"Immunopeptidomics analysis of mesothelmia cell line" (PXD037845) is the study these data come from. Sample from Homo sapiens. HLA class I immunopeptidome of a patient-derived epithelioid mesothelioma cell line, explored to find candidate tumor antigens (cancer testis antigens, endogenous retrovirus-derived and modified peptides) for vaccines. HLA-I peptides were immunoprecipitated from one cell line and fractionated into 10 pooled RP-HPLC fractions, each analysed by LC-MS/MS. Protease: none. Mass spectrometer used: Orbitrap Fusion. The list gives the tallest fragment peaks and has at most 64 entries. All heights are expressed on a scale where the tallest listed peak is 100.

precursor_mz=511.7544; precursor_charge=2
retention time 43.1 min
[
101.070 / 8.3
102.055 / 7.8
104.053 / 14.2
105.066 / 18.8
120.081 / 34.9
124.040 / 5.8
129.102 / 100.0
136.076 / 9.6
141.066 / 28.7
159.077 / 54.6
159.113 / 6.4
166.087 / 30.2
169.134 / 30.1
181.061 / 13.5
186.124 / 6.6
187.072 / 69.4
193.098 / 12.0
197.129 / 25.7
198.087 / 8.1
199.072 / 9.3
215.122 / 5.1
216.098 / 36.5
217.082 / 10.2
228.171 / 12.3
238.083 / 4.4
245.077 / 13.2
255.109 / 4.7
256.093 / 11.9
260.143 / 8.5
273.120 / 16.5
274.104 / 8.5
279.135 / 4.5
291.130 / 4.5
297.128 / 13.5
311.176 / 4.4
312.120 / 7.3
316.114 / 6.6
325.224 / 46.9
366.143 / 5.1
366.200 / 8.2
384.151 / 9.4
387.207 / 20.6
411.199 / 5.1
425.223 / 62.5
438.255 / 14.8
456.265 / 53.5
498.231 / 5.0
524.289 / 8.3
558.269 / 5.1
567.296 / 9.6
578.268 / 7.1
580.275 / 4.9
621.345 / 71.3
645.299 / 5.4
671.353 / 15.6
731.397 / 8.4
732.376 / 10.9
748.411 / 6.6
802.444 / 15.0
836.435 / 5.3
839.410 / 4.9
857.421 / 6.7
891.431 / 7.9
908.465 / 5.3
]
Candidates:
#1 GESQPVKMF, probability 0.99
Mods: none
Calculated mass: 1021.4903 Da
Mass error: +3.9 ppm
Explained intensity: 49%
Bond coverage: 7 of 8
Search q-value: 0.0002
Taxon: Homo sapiens
Observed mass: 1021.494 Da
Matched peaks: 166.09 y1 +F, 297.13 y2 +M, 425.22 y3 +K, 524.29 y4 +V, 621.35 y5 +P, 311.18 y5^2, 836.44 y7 +SQ, 187.07 b2 +GE, 274.10 b3 +S, 857.42 b8, 732.38 y6-17, 256.09 b3-18, 384.15 b4-18, 580.28 b6-18, 839.41 b8-18, 159.08 a2, 325.22 int. PVK, 456.27 int. PVKM, 101.07 immonium Q, 102.06 immonium E, 104.05 immonium M, 120.08 immonium F